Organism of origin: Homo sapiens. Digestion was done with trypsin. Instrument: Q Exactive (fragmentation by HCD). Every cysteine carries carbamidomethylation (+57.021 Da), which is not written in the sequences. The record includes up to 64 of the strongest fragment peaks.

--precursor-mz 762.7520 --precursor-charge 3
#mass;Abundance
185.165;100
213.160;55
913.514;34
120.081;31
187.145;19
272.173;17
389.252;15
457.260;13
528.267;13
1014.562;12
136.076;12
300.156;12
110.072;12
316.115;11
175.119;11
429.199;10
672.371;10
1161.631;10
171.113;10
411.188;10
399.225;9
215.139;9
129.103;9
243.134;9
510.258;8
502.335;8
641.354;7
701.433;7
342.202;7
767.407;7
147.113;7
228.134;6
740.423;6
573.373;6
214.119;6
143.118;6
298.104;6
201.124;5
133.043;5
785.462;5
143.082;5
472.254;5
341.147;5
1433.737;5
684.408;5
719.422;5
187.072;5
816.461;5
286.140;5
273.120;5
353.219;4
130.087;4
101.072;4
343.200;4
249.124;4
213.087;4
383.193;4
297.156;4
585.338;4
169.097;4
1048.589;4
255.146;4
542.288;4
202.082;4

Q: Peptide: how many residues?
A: Residue count: 20.

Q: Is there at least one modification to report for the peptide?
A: Yes. What should be reported: a diglycine remnant of ubiquitin on K19.

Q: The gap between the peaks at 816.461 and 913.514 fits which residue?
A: Between the peaks lies a gap of 97.053, matching proline (P), for which the residue mass is 97.053.

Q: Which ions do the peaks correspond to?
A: 101.072 imm(Q); 120.081 imm(F); 129.103 y1-H2O; 130.087 y1-NH3; 147.113 y1; 185.165 a2; 187.072 int EG; 202.082 int NS; 213.087 int PD; 213.160 b2; 215.139 int IE-CO; 228.134 int IN; 243.134 int IE; 249.124 int FT; 273.120 int NSA; 298.104 int EGE-H2O; 300.156 int IEG; 316.115 int EGE; 341.147 int PDQ; 342.202 b3; 389.252 y2; 399.225 b4; 429.199 int IEGE; 457.260 y7 2+; 502.335 y3; 510.258 b5-H2O; 528.267 b5; 573.373 y4; 641.354 b6; 684.408 y5-NH3; 701.433 y5; 740.423 b7; 767.407 int PDQALK(gg); 816.461 y6; 913.514 y7; 1014.562 y8; 1161.631 y9; 1433.737 y12

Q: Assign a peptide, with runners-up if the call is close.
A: {"VIEGELVINSAFTPDQALK(gg)K": 0.99}

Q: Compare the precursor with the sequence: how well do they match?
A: Theory gives m/z 762.7495; the error is then +3.3 ppm.